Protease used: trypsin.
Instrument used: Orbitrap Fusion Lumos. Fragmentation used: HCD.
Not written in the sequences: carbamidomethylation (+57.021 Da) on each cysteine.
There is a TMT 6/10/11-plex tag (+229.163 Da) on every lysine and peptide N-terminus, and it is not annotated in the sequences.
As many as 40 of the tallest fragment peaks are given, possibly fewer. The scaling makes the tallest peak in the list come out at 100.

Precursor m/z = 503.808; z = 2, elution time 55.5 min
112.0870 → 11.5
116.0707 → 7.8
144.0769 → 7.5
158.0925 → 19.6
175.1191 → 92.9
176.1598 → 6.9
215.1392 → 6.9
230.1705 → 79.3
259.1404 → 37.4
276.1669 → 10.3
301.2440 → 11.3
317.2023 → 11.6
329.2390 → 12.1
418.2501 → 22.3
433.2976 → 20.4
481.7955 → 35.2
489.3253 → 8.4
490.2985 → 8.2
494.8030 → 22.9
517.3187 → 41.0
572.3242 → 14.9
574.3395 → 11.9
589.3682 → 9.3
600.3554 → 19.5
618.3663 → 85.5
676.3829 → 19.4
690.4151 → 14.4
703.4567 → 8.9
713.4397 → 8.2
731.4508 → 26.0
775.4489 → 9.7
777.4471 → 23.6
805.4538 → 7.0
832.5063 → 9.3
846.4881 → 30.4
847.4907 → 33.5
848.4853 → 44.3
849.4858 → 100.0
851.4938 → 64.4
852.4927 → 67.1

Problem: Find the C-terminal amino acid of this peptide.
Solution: Arginine [R].

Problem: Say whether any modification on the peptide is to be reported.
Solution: No, there is none to report.

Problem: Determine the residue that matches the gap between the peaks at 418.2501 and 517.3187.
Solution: The separation is 99.0686, consistent with valine (V) at residue mass 99.0684.

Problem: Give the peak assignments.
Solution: 112.0870 imm(R-NH3), 158.0925 y1-NH3, 175.1191 y1, 215.1392 internal TI, 230.1705 cleaved tag, 259.1404 y2-NH3, 276.1669 y2, 317.2023 b1, 418.2501 b2, 489.3253 a3, 490.2985 y4, 494.8030 parent-H2O^2, 517.3187 b3, 589.3682 y5, 600.3554 b4-H2O, 618.3663 b4, 690.4151 y6, 703.4567 a5, 713.4397 b5-H2O, 731.4508 b5, 832.5063 b6

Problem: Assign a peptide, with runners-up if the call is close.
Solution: {"STVTITR": "99%"}